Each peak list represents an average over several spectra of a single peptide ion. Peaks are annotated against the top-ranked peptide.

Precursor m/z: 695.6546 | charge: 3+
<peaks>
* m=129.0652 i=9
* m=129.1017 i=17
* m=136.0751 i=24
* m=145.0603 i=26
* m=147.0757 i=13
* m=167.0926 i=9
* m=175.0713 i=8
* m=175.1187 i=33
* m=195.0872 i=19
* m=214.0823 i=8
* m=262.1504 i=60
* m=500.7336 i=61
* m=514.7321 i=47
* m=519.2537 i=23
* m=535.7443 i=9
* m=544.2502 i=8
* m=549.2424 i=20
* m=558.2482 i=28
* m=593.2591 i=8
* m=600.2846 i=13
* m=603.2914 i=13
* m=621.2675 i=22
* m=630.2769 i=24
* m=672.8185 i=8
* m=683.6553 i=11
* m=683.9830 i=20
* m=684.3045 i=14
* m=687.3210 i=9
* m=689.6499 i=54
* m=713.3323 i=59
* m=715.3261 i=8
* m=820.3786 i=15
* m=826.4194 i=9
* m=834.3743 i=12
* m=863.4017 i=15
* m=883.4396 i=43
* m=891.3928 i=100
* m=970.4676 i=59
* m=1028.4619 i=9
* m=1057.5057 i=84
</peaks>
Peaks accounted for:
- 136.08: imm Y
- 145.06: internal-SG
- 147.08: internal-SS-CO
- 167.09: internal-GH-CO
- 175.07: internal-SS
- 175.12: y1+
- 195.09: internal-GH
- 262.15: y2+
- 514.73: b10++
- 519.25: y4+
- 549.24: b11-H2O++
- 558.25: b11++
- 593.26: b12-NH3++
- 603.29: b5+
- 621.27: b13-H2O++
- 630.28: b13++
- 689.65: p-H2O+++
- 713.33: y6+
- 715.33: b15++
- 826.42: y7+
- 834.37: b8+
- 863.40: a9+
- 883.44: y8+
- 891.39: b9+
- 970.47: y9+
- 1028.46: b10+
- 1057.51: y10+
Match: RGPYESGSGHSSGLGHQESR
How sure: near certain
Formula: C84H129N31O32
Theoretical neutral mass: 2083.9420 Da
Matched intensity: 80%
Source protein: Hornerin (HRNR, Q86YZ3)
Residues: 571-590
Order not shown by the fragments: R1-E5, S6-S8, Q17-E18

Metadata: Species: Homo sapiens. The method of fragmentation was HCD.